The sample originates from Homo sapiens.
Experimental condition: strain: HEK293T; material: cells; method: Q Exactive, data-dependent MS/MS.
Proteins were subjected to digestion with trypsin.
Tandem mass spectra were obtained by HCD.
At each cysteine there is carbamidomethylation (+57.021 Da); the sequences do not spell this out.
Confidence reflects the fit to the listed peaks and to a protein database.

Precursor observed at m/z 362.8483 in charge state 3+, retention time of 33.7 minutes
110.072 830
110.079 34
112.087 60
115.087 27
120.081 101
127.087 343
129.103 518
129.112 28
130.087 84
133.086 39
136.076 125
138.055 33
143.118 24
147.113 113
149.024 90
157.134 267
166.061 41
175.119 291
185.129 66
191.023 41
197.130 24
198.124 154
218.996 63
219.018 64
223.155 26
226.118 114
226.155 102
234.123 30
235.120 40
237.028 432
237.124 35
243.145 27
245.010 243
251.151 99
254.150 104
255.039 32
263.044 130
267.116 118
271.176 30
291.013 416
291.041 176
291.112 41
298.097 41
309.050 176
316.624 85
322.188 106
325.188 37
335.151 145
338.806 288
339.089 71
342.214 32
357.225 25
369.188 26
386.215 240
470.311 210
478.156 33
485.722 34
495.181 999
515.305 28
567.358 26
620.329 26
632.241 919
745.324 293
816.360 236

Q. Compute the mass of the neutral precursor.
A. (m/z − 1.00728) × 3 = 1085.523 Da.

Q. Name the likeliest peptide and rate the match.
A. {"(+43.01)-VKALHCCR": 0.99}

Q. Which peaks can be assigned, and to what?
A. 495.181: y3, 632.241: y4, 110.072: imm(H), 127.087: b2-H2O^2, 745.324: y5, 175.119: y1, 157.134: internal AL-CO, 816.360: y6, 335.151: y2, 322.188: internal ALH, 254.150: b2-NH3, 251.151: internal LH, 316.624: y4^2, 185.129: internal AL, 112.087: imm(R-NH3), 298.097: internal HC, 325.188: b3-NH3, 478.156: y3-NH3, 342.214: b3, 271.176: b2, 115.087: a1, 223.155: internal LH-CO